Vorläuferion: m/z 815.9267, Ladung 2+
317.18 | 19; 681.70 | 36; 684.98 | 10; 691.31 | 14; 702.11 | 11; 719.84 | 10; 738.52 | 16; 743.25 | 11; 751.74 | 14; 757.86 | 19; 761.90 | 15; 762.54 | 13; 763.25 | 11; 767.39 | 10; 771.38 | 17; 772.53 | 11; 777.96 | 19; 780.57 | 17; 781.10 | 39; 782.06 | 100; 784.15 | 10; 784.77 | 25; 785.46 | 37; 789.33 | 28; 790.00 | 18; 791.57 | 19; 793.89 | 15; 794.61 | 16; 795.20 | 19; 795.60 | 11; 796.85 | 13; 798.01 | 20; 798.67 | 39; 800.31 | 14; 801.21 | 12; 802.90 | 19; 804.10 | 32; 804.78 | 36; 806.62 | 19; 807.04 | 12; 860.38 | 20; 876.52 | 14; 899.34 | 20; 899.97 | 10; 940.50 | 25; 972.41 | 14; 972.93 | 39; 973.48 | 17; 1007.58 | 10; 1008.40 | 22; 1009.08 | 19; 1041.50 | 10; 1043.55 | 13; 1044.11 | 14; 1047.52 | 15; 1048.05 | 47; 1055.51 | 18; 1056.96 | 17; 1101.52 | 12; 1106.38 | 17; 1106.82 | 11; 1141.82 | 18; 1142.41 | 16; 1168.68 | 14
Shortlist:
- YSLVLDPNLDAGTPR [0.60]
Neutral mass: 1629.839 Da
Assigned peaks: y9+ at 940.50; y10+ at 1055.51; y11+ at 1168.68; b6+ at 691.31; precursor-H2O++ at 807.04

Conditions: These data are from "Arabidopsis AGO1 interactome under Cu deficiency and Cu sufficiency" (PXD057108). Source organism: Arabidopsis thaliana. Proteolysis: trypsin. Mass spectrometer: Orbitrap Fusion. Fragmentation method: CID. Fragment masses are of low resolution, good to about 0.5 m/z.